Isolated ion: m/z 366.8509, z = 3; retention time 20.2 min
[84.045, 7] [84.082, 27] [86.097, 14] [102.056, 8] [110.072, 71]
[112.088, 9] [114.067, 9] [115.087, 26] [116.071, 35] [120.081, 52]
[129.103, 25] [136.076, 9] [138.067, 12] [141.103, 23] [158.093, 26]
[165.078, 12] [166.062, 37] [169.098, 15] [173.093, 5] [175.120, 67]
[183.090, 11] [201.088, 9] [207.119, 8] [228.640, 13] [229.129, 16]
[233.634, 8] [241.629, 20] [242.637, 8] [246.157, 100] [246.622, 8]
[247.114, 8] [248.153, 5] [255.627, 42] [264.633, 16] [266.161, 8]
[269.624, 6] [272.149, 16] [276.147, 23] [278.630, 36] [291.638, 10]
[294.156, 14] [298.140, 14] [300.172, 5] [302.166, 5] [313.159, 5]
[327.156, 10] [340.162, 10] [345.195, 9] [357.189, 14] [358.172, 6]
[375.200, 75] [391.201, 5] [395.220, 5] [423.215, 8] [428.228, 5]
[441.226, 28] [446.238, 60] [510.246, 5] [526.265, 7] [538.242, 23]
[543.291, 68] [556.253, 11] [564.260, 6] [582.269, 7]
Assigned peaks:
- y1, 175.120
- y2, 246.157
- y3, 375.200
- y4, 446.238
- y5, 543.291
- y5(2+), 272.149
- b1, 166.062
- b2, 294.156
- b3, 441.226
- b4, 556.253
- b4(2+), 278.630
- b5(2+), 327.156
- y1-17, 158.093
- y2-17, 229.129
- y3-18, 357.189
- y3-17, 358.172
- y4-18, 428.228
- y5-17, 526.265
- b2-18, 276.147
- b3-18, 423.215
- b4-18, 538.242
- b4-18(2+), 269.624
- a1, 138.067
- a2, 266.161
- internal PA-28, 141.103
- internal PA, 169.098
- internal AE-28, 173.093
- internal AE, 201.088
- internal PAE, 298.140
- internal KFD, 391.201
- E-18 immonium, 84.045
- K-17 immonium, 84.082
- E immonium, 102.056
- H immonium, 110.072
- R-17 immonium, 112.088
- F immonium, 120.081
Best hit: (+27.99)-HKFDPAEAR - 0.90
Modifications: formylation on the N-terminus
Elemental formula: C48H71N15O15
Theoretical neutral mass: 1097.5254 Da
Precursor error: +5.0 ppm
Matched intensity: 73%
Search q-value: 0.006
From protein: Hydroxylamine oxidoreductase (hao, Q1PX48)
Species: Kuenenia stuttgartiensis
Order not shown by the fragments: none

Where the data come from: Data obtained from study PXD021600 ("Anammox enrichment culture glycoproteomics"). Species listed for the study: Candidatus Kuenenia stuttgartensis and Candidatus Brocadia sapporoensis. Sample details: material: enrichment culture biomass. Protein digestion was performed with trypsin. MS2 spectra: HCD, acquired on Q Exactive.